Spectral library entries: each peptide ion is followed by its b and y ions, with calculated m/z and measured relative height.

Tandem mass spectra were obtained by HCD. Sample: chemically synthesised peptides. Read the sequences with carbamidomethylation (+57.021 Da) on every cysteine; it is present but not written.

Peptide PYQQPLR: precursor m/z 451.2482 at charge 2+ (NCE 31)
BEGIN PEAKS
175.12; 18 y(1),
257.16; 1 y(4)++,
261.12; 30 b(2),
288.20; 2 y(2),
385.26; 38 y(3),
389.18; 15 b(3),
402.72; 2 y(6)++,
513.31; 32 y(4),
517.24; 6 b(4),
641.37; 100 y(5),
727.38; 2 b(6),
804.44; 79 y(6)
END PEAKS

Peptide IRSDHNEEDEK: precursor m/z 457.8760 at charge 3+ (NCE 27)
BEGIN PEAKS
147.11; 7 y(1),
276.16; 28 y(2),
305.16; 12 b(5)++,
362.18; 10 b(6)++,
426.70; 11 b(7)++,
472.25; 7 b(4),
548.74; 100 b(9)++,
609.31; 12 b(5),
649.27; 8 y(5),
763.31; 13 y(6)
END PEAKS

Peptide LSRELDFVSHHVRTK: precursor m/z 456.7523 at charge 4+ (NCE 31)
BEGIN PEAKS
147.11; 5 y(1),
201.12; 2 b(2),
243.64; 1 b(4)++,
248.16; 1 y(2),
300.18; 1 b(5)++,
320.70; 11 y(5)++,
321.85; 1 y(8)+++,
357.22; 2 b(3),
357.69; 6 b(6)++,
370.88; 3 y(9)+++,
389.23; 13 y(6)++,
404.26; 4 y(3),
409.22; 1 y(10)+++,
431.23; 1 b(7)++,
432.74; 29 y(7)++,
482.28; 23 y(8)++,
486.27; 9 b(4),
503.33; 10 y(4),
526.28; 1 b(13)+++,
541.96; 6 y(13)+++,
555.81; 29 y(9)++,
559.97; 2 b(14)+++,
570.97; 100 y(14)+++,
599.35; 4 b(5),
613.33; 17 y(10)++,
640.39; 20 y(5),
661.34; 1 b(11)++,
669.87; 1 y(11)++,
714.38; 14 b(6),
734.39; 1 y(12)++,
777.45; 3 y(6),
861.45; 5 b(7),
864.48; 4 y(7),
960.51; 1 b(8),
963.55; 1 y(8)
END PEAKS

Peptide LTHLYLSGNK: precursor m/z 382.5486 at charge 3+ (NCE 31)
BEGIN PEAKS
147.11; 58 y(1),
215.14; 12 b(2),
261.16; 27 y(2),
318.18; 31 y(3),
352.20; 80 b(3),
405.21; 100 y(4),
465.28; 31 b(4),
516.78; 38 y(9)++,
518.29; 33 y(5),
628.35; 29 b(5),
681.36; 19 y(6),
794.44; 22 y(7)
END PEAKS

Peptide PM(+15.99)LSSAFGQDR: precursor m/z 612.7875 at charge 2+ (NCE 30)
BEGIN PEAKS
175.12; 15 y(1),
245.10; 90 b(2),
290.15; 2 y(2),
358.18; 20 b(3),
418.20; 1 y(3),
445.21; 8 b(4),
475.23; 18 y(4),
490.74; 1 y(9)++,
564.26; 6 y(10)++,
603.28; 5 b(6),
622.29; 23 y(5),
693.33; 18 y(6),
750.35; 2 b(7),
780.36; 37 y(7),
867.40; 80 y(8),
980.48; 100 y(9),
1050.46; 1 b(10),
1127.52; 16 y(10)
END PEAKS

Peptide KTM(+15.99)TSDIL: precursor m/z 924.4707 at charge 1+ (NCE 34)
BEGIN PEAKS
230.15; 12 b(2),
245.19; 8 y(2),
377.19; 19 b(3),
478.23; 14 b(4),
548.29; 4 y(5),
565.27; 22 b(5),
680.29; 100 b(6),
695.33; 4 y(6),
793.38; 37 b(7)
END PEAKS

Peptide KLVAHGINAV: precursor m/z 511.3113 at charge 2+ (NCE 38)
BEGIN PEAKS
118.09; 88 y(1),
189.12; 79 y(2),
242.19; 26 b(2),
275.18; 64 b(5)++,
303.17; 26 y(3),
303.69; 100 b(6)++,
341.25; 31 b(3),
360.23; 21 b(7)++,
412.29; 23 b(4),
417.25; 75 b(8)++,
452.77; 17 b(9)++,
549.35; 60 b(5),
606.37; 95 b(6),
610.33; 46 y(6),
681.37; 21 y(7),
719.46; 69 b(7),
780.44; 31 y(8),
833.50; 53 b(8),
893.52; 18 y(9),
904.54; 24 b(9)
END PEAKS

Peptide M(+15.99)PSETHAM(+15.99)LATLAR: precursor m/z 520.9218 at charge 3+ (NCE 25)
BEGIN PEAKS
175.12; 8 y(1),
230.65; 4 y(4)++,
245.10; 21 b(2),
246.16; 8 y(2),
266.17; 2 y(5)++,
332.13; 3 b(3),
350.14; 9 b(6)++,
359.24; 11 y(3),
385.66; 11 b(7)++,
396.23; 3 y(7)++,
431.74; 11 y(8)++,
459.18; 16 b(8)++,
460.29; 59 y(4),
515.72; 7 b(9)++,
531.32; 37 y(5),
550.80; 28 y(10)++,
551.24; 5 b(10)++,
562.22; 2 b(5),
615.32; 19 y(11)++,
644.41; 24 y(6),
658.84; 86 y(12)++,
699.28; 3 b(6),
707.36; 100 y(13)++,
770.31; 2 b(7),
791.44; 14 y(7),
862.48; 7 y(8),
999.54; 2 y(9)
END PEAKS

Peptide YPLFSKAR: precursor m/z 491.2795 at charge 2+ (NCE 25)
BEGIN PEAKS
175.12; 2 y(1),
246.16; 1 y(2),
261.12; 14 b(2),
304.68; 1 y(5)++,
361.22; 12 y(6)++,
374.21; 6 b(3),
374.25; 2 y(3),
404.22; 1 b(7)++,
409.75; 100 y(7)++,
461.28; 14 y(4),
521.28; 2 b(4),
608.35; 25 y(5),
721.44; 26 y(6),
736.40; 1 b(6),
807.44; 1 b(7),
818.49; 7 y(7)
END PEAKS

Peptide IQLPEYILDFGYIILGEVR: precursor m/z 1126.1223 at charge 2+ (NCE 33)
BEGIN PEAKS
175.12; 27 y(1),
242.15; 100 b(2),
274.19; 6 y(2),
355.23; 19 b(3),
460.25; 17 y(4),
573.34; 26 y(5),
686.42; 25 y(6),
744.39; 9 b(6),
799.50; 11 y(7),
857.48; 7 b(7),
962.57; 20 y(8),
1019.59; 46 y(9),
1166.66; 47 y(10),
1281.68; 48 y(11),
1394.77; 66 y(12),
1507.85; 11 y(13),
1897.01; 9 y(16)
END PEAKS

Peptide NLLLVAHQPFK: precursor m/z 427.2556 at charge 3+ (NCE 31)
BEGIN PEAKS
147.11; 38 y(1),
228.13; 35 b(2),
294.18; 19 y(2),
328.68; 39 y(5)++,
341.22; 15 b(3),
364.20; 69 y(6)++,
391.23; 78 y(3),
413.73; 83 y(7)++,
470.27; 80 y(8)++,
519.29; 20 y(4),
526.82; 30 y(9)++,
583.36; 4 y(10)++,
656.35; 38 y(5),
727.39; 100 y(6),
826.46; 73 y(7),
939.54; 16 y(8)
END PEAKS